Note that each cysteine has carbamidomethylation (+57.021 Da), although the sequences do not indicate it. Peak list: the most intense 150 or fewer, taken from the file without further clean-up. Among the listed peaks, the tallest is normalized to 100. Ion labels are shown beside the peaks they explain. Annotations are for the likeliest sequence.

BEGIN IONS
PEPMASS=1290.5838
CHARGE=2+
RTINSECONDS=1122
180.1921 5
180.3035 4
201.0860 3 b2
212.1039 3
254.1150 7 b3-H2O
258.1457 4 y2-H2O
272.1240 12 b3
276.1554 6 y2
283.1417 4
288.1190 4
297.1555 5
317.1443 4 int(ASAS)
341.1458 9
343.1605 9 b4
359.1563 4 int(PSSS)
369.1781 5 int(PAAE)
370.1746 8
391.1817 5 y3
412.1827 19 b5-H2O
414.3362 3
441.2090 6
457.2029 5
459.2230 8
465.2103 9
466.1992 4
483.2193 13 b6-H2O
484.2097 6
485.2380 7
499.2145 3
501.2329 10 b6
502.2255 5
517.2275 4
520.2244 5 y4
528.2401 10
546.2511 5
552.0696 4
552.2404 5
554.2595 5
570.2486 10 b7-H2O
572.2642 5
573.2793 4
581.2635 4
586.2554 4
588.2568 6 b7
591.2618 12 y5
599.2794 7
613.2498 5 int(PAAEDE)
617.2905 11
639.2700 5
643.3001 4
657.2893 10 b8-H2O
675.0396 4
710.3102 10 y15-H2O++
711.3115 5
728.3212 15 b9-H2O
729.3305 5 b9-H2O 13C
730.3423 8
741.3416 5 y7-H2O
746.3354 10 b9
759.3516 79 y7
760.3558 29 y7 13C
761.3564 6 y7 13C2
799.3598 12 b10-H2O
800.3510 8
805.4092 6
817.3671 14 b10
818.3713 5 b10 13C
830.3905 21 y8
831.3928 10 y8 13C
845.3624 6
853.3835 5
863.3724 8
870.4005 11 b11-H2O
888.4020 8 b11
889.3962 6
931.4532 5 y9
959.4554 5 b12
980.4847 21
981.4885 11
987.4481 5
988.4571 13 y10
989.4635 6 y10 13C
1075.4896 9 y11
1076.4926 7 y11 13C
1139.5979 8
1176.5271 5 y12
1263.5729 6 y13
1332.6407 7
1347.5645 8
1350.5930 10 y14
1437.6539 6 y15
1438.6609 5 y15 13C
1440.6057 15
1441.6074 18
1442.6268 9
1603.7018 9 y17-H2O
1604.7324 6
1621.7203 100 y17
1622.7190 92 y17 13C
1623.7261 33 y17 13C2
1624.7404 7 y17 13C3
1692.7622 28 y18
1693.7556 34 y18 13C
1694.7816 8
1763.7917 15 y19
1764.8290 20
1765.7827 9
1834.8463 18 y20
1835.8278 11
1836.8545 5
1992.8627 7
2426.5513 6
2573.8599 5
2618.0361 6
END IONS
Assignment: EAAASASSAAAAPSSSSTSGTAPAAEDEK (prob. 99%)
PTMs: none; Error: +2.3 ppm; Cleavages seen: 22 of 28; Precursor neutral mass: 2579.153 Da

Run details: Protein cleavage by trypsin. Peptides were fragmented with HCD.